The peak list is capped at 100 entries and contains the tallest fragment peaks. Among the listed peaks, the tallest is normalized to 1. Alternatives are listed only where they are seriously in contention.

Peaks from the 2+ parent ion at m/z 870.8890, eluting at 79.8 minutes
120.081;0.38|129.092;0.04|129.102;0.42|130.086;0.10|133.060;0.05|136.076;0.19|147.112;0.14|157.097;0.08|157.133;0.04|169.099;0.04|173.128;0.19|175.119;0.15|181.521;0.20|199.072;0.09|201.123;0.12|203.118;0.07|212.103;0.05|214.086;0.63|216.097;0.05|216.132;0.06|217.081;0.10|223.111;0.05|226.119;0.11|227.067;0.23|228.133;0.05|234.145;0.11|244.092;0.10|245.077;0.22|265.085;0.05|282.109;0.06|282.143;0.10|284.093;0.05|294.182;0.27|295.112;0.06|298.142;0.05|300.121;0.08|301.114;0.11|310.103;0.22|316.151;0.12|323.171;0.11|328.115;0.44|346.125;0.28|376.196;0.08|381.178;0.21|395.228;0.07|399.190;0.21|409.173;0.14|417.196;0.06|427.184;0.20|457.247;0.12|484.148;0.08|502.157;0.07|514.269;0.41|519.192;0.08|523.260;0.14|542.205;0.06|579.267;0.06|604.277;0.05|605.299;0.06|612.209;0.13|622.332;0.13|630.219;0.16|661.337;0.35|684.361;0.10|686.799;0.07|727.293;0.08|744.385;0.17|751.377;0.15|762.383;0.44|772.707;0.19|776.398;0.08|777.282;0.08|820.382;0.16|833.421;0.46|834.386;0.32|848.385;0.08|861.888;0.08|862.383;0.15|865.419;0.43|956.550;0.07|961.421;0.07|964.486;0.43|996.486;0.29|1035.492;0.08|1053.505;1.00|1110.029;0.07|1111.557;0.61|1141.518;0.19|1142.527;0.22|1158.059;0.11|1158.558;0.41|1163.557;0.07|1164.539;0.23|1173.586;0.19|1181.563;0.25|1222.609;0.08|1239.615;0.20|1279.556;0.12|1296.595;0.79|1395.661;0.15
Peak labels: 120.08: F immonium; 129.10: y1-H2O; 130.09: y1-NH3; 136.08: Y immonium; 147.11: y1; 173.13: internal-TV-CO; 201.12: internal-TV; 216.10: internal-DQ-CO; 217.08: a2; 227.07: b2-H2O; 244.09: internal-DQ; 245.08: b2; 294.18: y2; 298.14: internal-DTV-H2O; 301.11: internal-DQG; 316.15: internal-DTV; 328.12: b3-H2O; 346.13: b3; 427.18: b4-H2O; 457.25: y3; 514.27: y4; 542.21: b5-H2O; 661.34: y5; 727.29: b7-H2O; 762.38: y6; 833.42: y7; 861.89: precursor-H2O++; 862.38: precursor-NH3++; 996.49: y8; 1035.49: y9-H2O; 1053.51: y9; 1163.56: y10-H2O; 1164.54: y10-NH3; 1181.56: y10; 1279.56: y11-NH3; 1296.60: y11; 1395.66: y12
Call: EDTVDQGYATFGYFK - 99%
Elemental formula: C80H109N17O27 | Monoisotopic mass: 1739.7679 Da | Precursor error: -2.5 ppm | Backbone bonds with an ion: 13 of 14 | Observed mass: 1739.763 Da | Order taken from the database: E1-D2

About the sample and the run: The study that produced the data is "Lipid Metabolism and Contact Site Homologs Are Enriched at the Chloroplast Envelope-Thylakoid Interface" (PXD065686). The sample derives from Lathyrus oleraceus. Proteins were subjected to digestion with trypsin. Spectrometer: Orbitrap Eclipse.